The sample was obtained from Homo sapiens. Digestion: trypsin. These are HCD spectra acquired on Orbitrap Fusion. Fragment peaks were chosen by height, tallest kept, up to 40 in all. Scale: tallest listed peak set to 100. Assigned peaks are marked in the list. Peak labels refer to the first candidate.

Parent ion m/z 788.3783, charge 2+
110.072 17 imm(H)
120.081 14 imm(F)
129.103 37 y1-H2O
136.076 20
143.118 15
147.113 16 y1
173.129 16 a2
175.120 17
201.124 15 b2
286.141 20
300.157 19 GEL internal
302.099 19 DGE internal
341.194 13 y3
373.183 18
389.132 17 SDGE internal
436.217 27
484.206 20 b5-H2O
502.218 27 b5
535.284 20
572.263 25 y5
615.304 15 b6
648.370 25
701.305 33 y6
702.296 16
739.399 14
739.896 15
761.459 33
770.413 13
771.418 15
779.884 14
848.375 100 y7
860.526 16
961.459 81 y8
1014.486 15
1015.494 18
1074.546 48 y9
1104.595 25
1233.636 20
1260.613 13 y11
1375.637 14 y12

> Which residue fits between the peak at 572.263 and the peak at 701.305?
The observed gap, 129.042, agrees with the residue mass of glutamate (E), 129.043.

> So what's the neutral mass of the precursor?
1574.742 Da = 2 × (m/z − 1.00728).

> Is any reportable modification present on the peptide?
Yes, it is modified: carbamidomethylation on C10.

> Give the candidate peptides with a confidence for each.
LSDGELLFEC(cam)AGHK (99%)

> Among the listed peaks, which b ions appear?
b2, b5 and b6.